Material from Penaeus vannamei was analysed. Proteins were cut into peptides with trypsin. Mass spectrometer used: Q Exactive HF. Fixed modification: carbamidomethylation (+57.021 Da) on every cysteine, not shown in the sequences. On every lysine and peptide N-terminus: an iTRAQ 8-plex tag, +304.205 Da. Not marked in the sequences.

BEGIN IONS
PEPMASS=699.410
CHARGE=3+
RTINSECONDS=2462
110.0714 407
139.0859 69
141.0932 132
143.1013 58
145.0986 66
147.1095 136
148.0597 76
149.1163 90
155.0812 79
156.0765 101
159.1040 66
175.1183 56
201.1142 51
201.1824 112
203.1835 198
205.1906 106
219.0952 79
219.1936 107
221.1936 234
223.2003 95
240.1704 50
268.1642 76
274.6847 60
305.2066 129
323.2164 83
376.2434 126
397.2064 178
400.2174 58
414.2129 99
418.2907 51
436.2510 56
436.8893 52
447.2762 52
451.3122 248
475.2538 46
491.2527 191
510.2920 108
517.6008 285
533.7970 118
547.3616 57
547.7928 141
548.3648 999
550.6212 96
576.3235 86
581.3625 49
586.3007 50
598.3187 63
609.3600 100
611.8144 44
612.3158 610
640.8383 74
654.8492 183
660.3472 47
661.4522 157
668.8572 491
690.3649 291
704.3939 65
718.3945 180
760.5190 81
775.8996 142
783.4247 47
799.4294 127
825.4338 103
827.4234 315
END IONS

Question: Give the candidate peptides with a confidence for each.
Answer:
1. AAENHPGLELVIPK [0.99]

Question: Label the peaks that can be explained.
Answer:
110.0714 → imm H
155.0812 → internal PG
268.1642 → internal PGL
274.6847 → y2^2+
376.2434 → b1
397.2064 → internal PGLE
414.2129 → b5^2+
447.2762 → b2
451.3122 → y1
491.2527 → b7^2+
547.7928 → b8^2+
548.3648 → y2
576.3235 → b3
612.3158 → b9^2+
660.3472 → b10-17^2+
661.4522 → y3
668.8572 → b10^2+
690.3649 → b4
718.3945 → b11^2+
760.5190 → y4
799.4294 → a5
827.4234 → b5